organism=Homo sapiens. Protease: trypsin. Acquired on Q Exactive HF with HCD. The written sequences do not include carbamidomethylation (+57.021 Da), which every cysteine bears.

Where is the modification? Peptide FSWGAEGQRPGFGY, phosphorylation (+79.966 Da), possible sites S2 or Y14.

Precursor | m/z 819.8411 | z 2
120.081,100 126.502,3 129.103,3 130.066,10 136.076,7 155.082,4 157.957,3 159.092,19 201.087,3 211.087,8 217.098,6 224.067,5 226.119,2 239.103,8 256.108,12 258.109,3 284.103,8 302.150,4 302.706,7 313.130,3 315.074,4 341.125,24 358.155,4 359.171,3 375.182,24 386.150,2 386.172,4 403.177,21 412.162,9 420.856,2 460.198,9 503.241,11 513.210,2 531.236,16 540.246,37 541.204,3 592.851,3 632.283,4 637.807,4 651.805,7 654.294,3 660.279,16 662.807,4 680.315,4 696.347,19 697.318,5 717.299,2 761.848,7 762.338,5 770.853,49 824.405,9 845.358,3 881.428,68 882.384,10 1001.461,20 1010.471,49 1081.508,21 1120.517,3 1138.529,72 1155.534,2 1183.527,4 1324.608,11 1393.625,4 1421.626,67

Modification at S2 explains y8 at 881.428, y9 at 1010.471 and y11 at 1138.529; modification at Y14 does not. Localized to S2: FS(+79.97)WGAEGQRPGFGY.

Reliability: secure
Ions assigned: imm F 120.081 | imm Y 136.076 | int(PG) 155.082 | imm W 159.092 | int(AE) 201.087 | b2-H3PO4 217.098 | y2 239.103 | int(GAE) 258.109 | int(PGF) 302.150 | b2 315.074 | int(PGFG) 359.171 | y3 386.172 | b3-H3PO4 403.177 | b4-H3PO4 460.198 | b5-H3PO4 531.236 | y5 540.246 | b12-H3PO4^2+ 651.805 | y12-NH3^2+ 654.294 | b6-H3PO4 660.279 | y12^2+ 662.807 | b13-H3PO4^2+ 680.315 | y6 696.347 | y13-H3PO4^2+ 697.318 | b7-H3PO4 717.299 | prec-H3PO4^2+ 770.853 | y7 824.405 | b8-H3PO4 845.358 | y8 881.428 | b9-H3PO4 1001.461 | y9 1010.471 | y10 1081.508 | y11-H2O 1120.517 | y11 1138.529 | b11-H3PO4 1155.534 | y12 1324.608 | y13-H3PO4 1393.625